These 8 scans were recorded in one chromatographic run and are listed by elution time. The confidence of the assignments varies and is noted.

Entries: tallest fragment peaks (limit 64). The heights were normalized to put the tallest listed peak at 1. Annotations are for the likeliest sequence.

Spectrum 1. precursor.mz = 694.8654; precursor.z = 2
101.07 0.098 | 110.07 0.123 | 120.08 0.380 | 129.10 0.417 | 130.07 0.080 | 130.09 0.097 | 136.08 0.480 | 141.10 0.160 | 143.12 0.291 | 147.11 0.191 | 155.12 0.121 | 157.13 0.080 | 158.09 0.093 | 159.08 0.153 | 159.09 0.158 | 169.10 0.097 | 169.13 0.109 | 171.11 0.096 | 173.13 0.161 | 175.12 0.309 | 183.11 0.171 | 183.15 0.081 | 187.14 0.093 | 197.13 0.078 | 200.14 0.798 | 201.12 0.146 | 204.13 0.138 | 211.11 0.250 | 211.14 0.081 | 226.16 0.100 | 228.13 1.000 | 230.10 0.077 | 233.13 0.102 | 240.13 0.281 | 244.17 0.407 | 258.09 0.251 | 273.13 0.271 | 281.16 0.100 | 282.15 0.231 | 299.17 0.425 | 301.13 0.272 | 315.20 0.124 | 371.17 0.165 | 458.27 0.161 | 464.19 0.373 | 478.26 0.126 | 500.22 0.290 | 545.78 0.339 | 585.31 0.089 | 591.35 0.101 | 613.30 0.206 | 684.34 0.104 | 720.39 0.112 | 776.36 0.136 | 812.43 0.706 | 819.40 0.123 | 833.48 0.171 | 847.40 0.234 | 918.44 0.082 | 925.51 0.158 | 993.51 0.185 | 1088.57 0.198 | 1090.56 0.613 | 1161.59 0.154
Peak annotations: 147.11 = y1; 244.17 = y2; 315.20 = y3; 478.26 = y4; 591.35 = y5; 720.39 = y6; 833.48 = y7; 993.51 = y8; 1090.56 = y9; 545.78 = y9^2; 1161.59 = y10; 228.13 = b2; 299.17 = b3; 129.10 = y1-18; 130.09 = y1-17; 226.16 = y2-18; 211.11 = b2-17; 281.16 = b3-18; 282.15 = b3-17; 200.14 = a2; 141.10 = int AP-28; 169.10 = int AP; 230.10 = int PC[Carbamidomethyl]-28; 258.09 = int PC[Carbamidomethyl]; 371.17 = int PC[Carbamidomethyl]L; 500.22 = int PC[Carbamidomethyl]LQ[Deamidated]; 613.30 = int PC[Carbamidomethyl]LQ[Deamidated]L; 776.36 = int PC[Carbamidomethyl]LQ[Deamidated]LY; 136.08 = Y immonium
Candidate: NLAPC[Carbamidomethyl]LQ[Deamidated]LYAPK
ID confidence: very high
Next best: none in contention
Explained intensity: 56% | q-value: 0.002 | Source protein: Gamma-interferon-inducible lysosomal thiol reductase (IFI30, F7BN14) | Taxon: Equus caballus

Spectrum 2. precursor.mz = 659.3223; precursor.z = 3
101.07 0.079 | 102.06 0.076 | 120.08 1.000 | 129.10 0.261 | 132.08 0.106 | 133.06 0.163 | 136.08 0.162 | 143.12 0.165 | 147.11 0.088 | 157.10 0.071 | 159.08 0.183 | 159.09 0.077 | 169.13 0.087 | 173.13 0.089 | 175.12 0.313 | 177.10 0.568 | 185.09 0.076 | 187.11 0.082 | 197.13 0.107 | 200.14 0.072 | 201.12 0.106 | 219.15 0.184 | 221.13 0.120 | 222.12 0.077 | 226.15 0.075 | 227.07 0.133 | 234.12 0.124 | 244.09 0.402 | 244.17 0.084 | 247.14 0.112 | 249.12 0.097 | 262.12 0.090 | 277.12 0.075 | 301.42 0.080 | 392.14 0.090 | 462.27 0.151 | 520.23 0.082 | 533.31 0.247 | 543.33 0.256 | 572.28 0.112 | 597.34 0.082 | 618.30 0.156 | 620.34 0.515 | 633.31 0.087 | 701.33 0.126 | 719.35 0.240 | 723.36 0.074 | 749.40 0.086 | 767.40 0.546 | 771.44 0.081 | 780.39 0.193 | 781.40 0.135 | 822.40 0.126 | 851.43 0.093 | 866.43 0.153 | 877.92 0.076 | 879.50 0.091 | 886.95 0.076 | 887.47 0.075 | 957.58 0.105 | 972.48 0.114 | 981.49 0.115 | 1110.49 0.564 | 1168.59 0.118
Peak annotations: 175.12 = y1; 462.27 = y4; 533.31 = y5; 620.34 = y6; 767.40 = y7; 981.49 = y9; 618.30 = b4; 719.35 = b5; 866.43 = b6; 1110.49 = b8; 749.40 = y7-18; 701.33 = b5-18; 392.14 = int FED; 101.07 = Q immonium; 102.06 = E immonium; 120.08 = F immonium
Candidate: RFQE[Carbamidomethyl]TFEDVFSASSLR
ID confidence: low
Next best: [Carbamidomethyl]-RFQETFEDVFSASSLR [very low]

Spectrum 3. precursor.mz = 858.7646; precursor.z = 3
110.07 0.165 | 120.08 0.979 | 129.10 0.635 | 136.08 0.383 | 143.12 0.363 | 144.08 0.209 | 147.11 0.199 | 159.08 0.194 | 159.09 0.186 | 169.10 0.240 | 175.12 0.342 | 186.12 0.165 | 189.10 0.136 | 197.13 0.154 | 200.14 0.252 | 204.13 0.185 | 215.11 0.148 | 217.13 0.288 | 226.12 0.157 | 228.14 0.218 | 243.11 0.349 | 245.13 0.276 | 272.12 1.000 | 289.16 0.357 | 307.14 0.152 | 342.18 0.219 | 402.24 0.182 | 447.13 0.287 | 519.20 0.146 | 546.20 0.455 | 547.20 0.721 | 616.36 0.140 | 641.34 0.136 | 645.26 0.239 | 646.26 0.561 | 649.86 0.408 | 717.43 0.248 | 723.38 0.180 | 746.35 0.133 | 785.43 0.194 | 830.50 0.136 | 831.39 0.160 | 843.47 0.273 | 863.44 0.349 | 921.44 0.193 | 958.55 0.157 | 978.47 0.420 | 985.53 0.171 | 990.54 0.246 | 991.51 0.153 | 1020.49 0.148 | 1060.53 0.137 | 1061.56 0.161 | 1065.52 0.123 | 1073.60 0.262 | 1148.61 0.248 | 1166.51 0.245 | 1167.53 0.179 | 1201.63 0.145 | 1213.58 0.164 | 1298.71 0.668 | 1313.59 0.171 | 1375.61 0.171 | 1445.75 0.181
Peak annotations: no assignments
Candidate: unassigned

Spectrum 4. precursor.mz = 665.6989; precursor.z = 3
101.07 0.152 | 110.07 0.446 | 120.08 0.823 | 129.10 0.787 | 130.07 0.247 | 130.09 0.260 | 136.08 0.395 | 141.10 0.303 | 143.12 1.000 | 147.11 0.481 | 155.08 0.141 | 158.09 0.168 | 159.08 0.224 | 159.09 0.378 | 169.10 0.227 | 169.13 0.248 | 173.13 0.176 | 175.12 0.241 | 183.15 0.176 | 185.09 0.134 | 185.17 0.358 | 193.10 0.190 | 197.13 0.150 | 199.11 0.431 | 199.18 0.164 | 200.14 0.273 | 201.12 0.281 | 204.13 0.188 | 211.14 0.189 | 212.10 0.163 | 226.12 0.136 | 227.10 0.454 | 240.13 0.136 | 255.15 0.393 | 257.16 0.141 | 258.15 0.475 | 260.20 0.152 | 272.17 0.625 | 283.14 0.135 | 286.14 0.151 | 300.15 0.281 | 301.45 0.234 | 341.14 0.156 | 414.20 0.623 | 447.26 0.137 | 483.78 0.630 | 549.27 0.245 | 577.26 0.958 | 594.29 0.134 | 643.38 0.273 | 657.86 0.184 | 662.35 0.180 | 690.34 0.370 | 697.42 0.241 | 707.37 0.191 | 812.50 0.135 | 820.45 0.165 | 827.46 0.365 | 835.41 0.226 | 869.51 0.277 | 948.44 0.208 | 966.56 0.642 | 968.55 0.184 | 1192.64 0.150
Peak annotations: 147.11 = y1; 260.20 = y2; 812.50 = y7; 869.51 = y8; 966.56 = y9; 483.78 = y9^2; 1192.64 = y11; 300.15 = b2; 414.20 = b3; 577.26 = b4; 690.34 = b5; 129.10 = y1-18; 130.09 = y1-17; 697.42 = y6-18; 143.12 = a1; 549.27 = a4; 662.35 = a5; 341.14 = int PNE; 594.29 = int PGPNEV; 136.08 = Y immonium
Candidate: [Carbamidomethyl]-LENYLIPEPGPNEVLLK
ID confidence: moderate
Next best: LE[Carbamidomethyl]NYLIPEPGPNEVLLK [very low]

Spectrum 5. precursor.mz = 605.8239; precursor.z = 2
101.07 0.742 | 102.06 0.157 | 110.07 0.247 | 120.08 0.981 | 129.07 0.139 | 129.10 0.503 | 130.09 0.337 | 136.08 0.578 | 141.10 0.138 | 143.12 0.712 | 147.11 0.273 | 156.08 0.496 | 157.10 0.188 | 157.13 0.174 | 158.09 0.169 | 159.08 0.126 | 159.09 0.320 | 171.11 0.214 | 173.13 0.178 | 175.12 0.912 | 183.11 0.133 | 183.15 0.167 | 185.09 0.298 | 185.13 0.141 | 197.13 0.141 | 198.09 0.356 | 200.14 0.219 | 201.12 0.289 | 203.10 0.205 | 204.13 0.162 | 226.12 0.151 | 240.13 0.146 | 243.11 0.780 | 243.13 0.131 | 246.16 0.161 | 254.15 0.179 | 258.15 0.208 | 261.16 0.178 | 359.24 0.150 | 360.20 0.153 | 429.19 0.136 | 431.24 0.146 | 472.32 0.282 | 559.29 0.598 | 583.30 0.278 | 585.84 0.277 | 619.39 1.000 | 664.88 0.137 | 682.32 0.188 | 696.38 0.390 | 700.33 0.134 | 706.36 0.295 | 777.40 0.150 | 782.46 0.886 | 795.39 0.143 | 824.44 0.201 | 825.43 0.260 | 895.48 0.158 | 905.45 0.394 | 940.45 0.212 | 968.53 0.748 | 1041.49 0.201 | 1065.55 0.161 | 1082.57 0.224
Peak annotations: 175.12 = y1; 246.16 = y2; 359.24 = y3; 472.32 = y4; 619.39 = y5; 782.46 = y6; 968.53 = y7; 1082.57 = y8; 129.07 = b1; 243.11 = b2; 429.19 = b3; 158.09 = y1-17; 1065.55 = y8-17; 101.07 = a1; 157.13 = int LA-28; 185.13 = int LA; 261.16 = int FL; 120.08 = F immonium; 136.08 = Y immonium; 159.09 = W immonium
Candidate: [Carbamidomethyl]-ANWYFLLAR
ID confidence: high
Next best: none in contention
Explained intensity: 45% | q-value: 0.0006 | Source protein: Medium-chain specific acyl-CoA dehydrogenase, mitochondrial (ACADM, A0A3Q2HVF7) | Taxon: Equus caballus

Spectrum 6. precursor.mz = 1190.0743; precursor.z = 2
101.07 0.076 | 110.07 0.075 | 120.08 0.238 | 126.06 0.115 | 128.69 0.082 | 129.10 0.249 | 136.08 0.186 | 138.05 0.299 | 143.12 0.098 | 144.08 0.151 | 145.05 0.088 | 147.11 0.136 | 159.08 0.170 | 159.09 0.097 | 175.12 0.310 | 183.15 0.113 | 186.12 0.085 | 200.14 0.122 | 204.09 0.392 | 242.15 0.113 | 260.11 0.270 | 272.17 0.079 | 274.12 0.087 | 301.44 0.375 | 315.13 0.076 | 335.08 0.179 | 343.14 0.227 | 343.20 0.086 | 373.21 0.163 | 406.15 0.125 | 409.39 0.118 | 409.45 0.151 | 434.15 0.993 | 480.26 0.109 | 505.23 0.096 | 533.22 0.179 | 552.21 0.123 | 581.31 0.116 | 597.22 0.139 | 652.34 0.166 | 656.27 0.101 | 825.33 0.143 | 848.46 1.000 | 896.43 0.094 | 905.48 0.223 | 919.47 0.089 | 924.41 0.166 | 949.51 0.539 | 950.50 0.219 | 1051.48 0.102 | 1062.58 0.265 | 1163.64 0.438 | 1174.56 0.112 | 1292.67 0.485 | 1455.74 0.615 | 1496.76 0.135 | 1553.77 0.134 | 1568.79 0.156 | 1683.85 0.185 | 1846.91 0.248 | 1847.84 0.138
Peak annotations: 175.12 = y1; 480.26 = y4; 581.31 = y5; 652.34 = y6; 848.46 = y8; 949.51 = y9; 1062.58 = y10; 1163.64 = y11; 1292.67 = y12; 1455.74 = y13; 1683.85 = y15; 1846.91 = y16; 434.15 = b3; 533.22 = b4; 924.41 = b7; 406.15 = a3; 343.20 = int VATA; 136.08 = Y immonium
Candidate: [Carbamyl]-VC[Carbamidomethyl]MVYDLYETLTPVATAYAR
ID confidence: very low
Next best: none in contention

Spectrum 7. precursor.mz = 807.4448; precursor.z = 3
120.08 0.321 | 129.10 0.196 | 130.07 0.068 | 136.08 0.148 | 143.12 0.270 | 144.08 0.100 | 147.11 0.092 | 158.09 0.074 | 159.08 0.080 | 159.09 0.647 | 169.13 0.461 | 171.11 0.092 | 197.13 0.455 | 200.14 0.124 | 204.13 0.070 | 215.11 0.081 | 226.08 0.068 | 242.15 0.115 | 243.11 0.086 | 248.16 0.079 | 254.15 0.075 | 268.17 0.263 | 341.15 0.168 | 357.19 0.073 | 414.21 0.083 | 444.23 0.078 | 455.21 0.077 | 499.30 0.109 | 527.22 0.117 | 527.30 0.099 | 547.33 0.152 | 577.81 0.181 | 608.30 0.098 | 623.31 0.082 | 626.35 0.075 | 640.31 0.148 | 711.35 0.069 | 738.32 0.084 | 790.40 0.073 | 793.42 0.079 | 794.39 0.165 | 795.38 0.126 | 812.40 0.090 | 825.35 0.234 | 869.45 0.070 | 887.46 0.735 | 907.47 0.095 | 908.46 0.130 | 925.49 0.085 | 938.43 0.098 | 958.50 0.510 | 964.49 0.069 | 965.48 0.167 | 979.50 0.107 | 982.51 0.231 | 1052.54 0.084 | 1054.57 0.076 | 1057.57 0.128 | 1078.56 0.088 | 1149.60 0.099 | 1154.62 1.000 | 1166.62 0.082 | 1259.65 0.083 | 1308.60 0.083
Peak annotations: 147.11 = y1; 248.16 = y2; 547.33 = y4; 790.40 = y6; 887.46 = y7; 444.23 = y7^2; 958.50 = y8; 1057.57 = y9; 1154.62 = y10; 577.81 = y10^2; 171.11 = b2; 357.19 = b3; 414.21 = b4; 527.30 = b5; 925.49 = b9; 982.51 = b10; 1166.62 = b12; 129.10 = y1-18; 869.45 = y7-18; 908.46 = b9-17; 965.48 = b10-17; 1078.56 = b11-17; 1149.60 = b12-17; 143.12 = a2; 499.30 = a5; 169.13 = int VP-28; 197.13 = int VP; 242.15 = int AGI; 243.11 = int NAG; 268.17 = int AVP; 341.15 = int PNE; 608.30 = int PVAPNE; 640.31 = int PNEWL; 159.09 = W immonium
Candidate: GLWGLVNNAGIAVPVAPNEWLTK picked at isotope +1
ID confidence: very high
Next best: none in contention
Explained intensity: 70% | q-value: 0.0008 | Source protein: Retinol dehydrogenase 16 (LOC100049926, F6TI41) | Taxon: Equus caballus

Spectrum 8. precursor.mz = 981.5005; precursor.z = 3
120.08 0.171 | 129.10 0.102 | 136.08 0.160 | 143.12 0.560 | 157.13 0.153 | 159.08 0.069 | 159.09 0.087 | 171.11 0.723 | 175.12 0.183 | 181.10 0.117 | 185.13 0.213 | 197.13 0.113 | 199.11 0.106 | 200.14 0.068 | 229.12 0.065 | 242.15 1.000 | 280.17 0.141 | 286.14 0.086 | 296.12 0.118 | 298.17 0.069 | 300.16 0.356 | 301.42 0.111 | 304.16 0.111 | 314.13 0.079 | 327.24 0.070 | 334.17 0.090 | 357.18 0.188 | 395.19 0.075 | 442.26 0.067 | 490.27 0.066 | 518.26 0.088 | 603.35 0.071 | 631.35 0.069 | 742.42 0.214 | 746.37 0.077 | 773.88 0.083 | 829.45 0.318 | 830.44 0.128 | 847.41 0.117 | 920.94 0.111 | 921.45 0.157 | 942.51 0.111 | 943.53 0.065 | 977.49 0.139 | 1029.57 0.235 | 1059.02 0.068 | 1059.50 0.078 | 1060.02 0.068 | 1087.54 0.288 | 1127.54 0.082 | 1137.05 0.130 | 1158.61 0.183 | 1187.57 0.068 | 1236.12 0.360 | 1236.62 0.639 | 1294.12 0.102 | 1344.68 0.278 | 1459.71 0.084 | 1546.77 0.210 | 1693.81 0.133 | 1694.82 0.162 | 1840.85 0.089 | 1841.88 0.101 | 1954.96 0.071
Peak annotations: 175.12 = y1; 304.16 = y2; 742.42 = y7; 829.45 = y8; 1029.57 = y10; 1158.61 = y11; 1344.68 = y12; 1459.71 = y13; 1546.77 = y14; 773.88 = y14^2; 1693.81 = y15; 847.41 = y15^2; 1840.85 = y16; 920.94 = y16^2; 977.49 = y17^2; 1059.02 = y18^2; 1087.54 = y19^2; 1137.05 = y20^2; 1187.57 = y21^2; 1236.12 = y22^2; 171.11 = b2; 242.15 = b3; 143.12 = a2; 157.13 = int IA-28; 181.10 = int PT-18; 185.13 = int IA; 199.11 = int PT; 229.12 = int LD; 280.17 = int PTV-18; 296.12 = int DPT-18; 298.17 = int PTV; 300.16 = int ALD; 314.13 = int DPT; 334.17 = int GYL; 631.35 = int PTVGYL; 120.08 = F immonium; 136.08 = Y immonium; 159.09 = W immonium; 921.45 = y16^2 isotope; 1236.62 = y22^2 isotope; 1694.82 = y15 isotope
Candidate: GIALDPTVGYLFFSDWESLSGGPKVER picked at isotope +2
ID confidence: very high
Next best: none in contention
Explained intensity: 81% | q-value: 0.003 | Source protein: Low-density lipoprotein receptor-related protein 2 (LRP2, F6ZGI6) | Taxon: Equus caballus

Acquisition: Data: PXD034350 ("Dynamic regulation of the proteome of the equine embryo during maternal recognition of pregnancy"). Taxon: Equus caballus. Conditions of this sample: material: embryo (conceptus). Digest: trypsin. The fragmentation method was HCD, and the measurements were made on Q Exactive HF.